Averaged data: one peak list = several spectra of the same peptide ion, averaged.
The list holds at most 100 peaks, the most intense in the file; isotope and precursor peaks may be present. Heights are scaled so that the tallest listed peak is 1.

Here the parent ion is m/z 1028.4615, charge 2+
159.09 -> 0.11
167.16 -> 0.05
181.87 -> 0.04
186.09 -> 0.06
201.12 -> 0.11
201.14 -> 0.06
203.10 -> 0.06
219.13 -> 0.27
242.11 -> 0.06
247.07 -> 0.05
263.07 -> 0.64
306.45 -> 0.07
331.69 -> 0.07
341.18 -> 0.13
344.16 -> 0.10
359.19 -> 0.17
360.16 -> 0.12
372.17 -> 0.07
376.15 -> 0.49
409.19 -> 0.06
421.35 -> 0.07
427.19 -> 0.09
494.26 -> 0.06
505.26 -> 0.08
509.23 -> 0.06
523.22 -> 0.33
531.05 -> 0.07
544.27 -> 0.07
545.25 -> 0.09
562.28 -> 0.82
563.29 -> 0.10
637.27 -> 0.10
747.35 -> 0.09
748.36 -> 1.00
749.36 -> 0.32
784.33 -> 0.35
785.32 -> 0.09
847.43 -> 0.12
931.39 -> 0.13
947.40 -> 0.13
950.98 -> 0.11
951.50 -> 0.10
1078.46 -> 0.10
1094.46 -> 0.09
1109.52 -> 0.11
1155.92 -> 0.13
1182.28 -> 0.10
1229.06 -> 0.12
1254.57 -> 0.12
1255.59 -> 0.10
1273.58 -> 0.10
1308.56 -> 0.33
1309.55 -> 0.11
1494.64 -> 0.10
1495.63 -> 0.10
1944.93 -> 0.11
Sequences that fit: {"DM(ox)IFNFYFDVWGQGTTV": "confident, 99%"}
PTMs: oxidation on M2; Chemical formula: C97H130N20O28S; Calculated monoisotopic mass: 2054.9084 Da; Explained intensity: 77%; Backbone bonds with an ion: 12 of 16; Stretches of unproven order: D1-M2, Q13-T15, T16-V17
Peak assignments: 219.13: y2+ +TV; 505.26: y5+ +QGT; 562.28: y6+ +G; 748.36: y7+ +W; 847.43: y8+ +V; 1109.52: y10+ +FD; 263.07: b2+ +DM(ox); 376.15: b3+ +I; 523.22: b4+ +F; 637.27: b5+ +N; 784.33: b6+ +F; 947.40: b7+ +Y; 1094.46: b8+ +F; 1308.56: b10+ +DV; 1494.64: b11+ +W; 201.12: y2-H2O+; 359.19: y4-H2O+; 544.27: y6-H2O+; 545.25: y6-NH3+; 1254.57: y11-H2O+; 186.09: internal GQ; 203.10: internal TT; 344.16: internal GQGT; 372.17: internal WGQ; 409.19: internal FNF; 159.09: immonium W; 563.29: y6+ iso1; 749.36: y7+ iso1; 785.32: b6+ iso1; 1255.59: y11-H2O+ iso1; 1309.55: b10+ iso1; 1495.63: b11+ iso1

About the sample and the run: Peptide fragmentation: HCD.